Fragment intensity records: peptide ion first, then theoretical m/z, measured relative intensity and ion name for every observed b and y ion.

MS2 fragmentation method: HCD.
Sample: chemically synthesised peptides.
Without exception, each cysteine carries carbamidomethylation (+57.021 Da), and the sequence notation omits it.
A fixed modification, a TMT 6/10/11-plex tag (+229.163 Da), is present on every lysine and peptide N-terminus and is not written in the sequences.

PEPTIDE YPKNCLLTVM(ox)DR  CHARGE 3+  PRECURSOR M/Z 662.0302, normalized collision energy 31
    175.119 = 999 [y1]
    393.234 = 749 [b1]
    561.312 = 250 [b5²⁺]
    617.855 = 500 [b6²⁺]
    674.397 = 500 [b7²⁺]
    724.920 = 500 [b8²⁺]
    774.455 = 250 [b9²⁺]
    796.429 = 999 [y11²⁺]
    905.486 = 749 [b11²⁺]

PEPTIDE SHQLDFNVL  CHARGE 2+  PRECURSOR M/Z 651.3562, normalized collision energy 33
    231.170 = 50 [y2]
    317.202 = 30 [b1]
    348.206 = 150 [b4²⁺]
    405.719 = 999 [b5²⁺]
    454.261 = 170 [b2]
    479.253 = 350 [b6²⁺]
    536.275 = 919 [b7²⁺]
    582.320 = 180 [b3]
    585.809 = 160 [b8²⁺]
    695.404 = 100 [b4]
    810.431 = 150 [b5]
    957.499 = 40 [b6]
    1071.542 = 70 [b7]

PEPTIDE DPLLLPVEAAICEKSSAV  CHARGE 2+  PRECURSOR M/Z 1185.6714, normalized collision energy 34
    345.197 = 759 [b1]
    442.250 = 60 [b2]
    555.334 = 390 [b3]
    668.418 = 999 [b4]
    720.445 = 120 [y5]
    781.502 = 949 [b5]
    795.424 = 10 [y13²⁺]
    849.488 = 60 [y6]
    851.966 = 10 [y14²⁺]
    878.555 = 20 [b6]
    977.623 = 30 [b7]
    1004.581 = 70 [b14²⁺]
    1009.519 = 180 [y7]
    1013.576 = 30 [y17²⁺]
    1048.097 = 60 [b15²⁺]
    1091.613 = 60 [b16²⁺]
    1106.666 = 40 [b8]
    1122.603 = 80 [y8]
    1127.132 = 60 [b17²⁺]
    1177.703 = 50 [b9]
    1193.640 = 100 [y9]
    1248.740 = 40 [b10]
    1264.677 = 100 [y10]
    1361.824 = 20 [b11]
    1393.719 = 90 [y11]
    1492.788 = 30 [y12]
    1589.841 = 629 [y13]
    1702.925 = 120 [y14]
    1816.009 = 20 [y15]

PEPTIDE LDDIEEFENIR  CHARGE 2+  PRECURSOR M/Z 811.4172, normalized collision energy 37
    175.119 = 529 [y1]
    288.203 = 110 [y2]
    343.254 = 230 [b1]
    402.246 = 320 [y3]
    458.281 = 440 [b2]
    531.289 = 70 [y4]
    573.308 = 999 [b3]
    678.357 = 330 [y5]
    686.392 = 290 [b4]
    807.400 = 260 [y6]
    815.435 = 460 [b5]
    936.442 = 150 [y7]
    944.477 = 689 [b6]
    1049.526 = 689 [y8]
    1091.546 = 230 [b7]
    1164.553 = 400 [y9]
    1220.588 = 210 [b8]
    1279.580 = 270 [y10]
    1334.631 = 170 [b9]

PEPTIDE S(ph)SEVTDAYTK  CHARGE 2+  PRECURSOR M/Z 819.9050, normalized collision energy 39
    376.276 = 899 [y1]
    397.169 = 210 [b1]
    477.323 = 869 [y2]
    613.243 = 140 [b3]
    640.387 = 470 [y3]
    711.424 = 999 [y4]
    712.312 = 60 [b4]
    826.451 = 210 [y5]
    927.498 = 340 [y6]
    928.386 = 60 [b6]
    1026.567 = 150 [y7]
    1155.609 = 40 [y8]
    1242.641 = 60 [y9]

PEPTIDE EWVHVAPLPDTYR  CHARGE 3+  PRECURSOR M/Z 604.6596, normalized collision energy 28
    175.119 = 10 [y1]
    326.158 = 20 [y5²⁺]
    359.213 = 10 [b1]
    391.213 = 999 [b4²⁺]
    431.227 = 60 [y7²⁺]
    439.230 = 60 [y3]
    440.748 = 420 [b5²⁺]
    466.745 = 30 [y8²⁺]
    476.266 = 470 [b6²⁺]
    524.792 = 20 [b7²⁺]
    545.292 = 30 [b2]
    581.335 = 40 [b8²⁺]
    584.809 = 20 [y10²⁺]
    644.361 = 190 [b3]
    651.310 = 130 [y5]
    687.374 = 20 [b10²⁺]
    764.394 = 10 [y6]
    781.419 = 50 [b4]
    861.446 = 310 [y7]
    880.488 = 20 [b5]
    932.484 = 140 [y8]
    951.525 = 20 [b6]
    1031.552 = 30 [y9]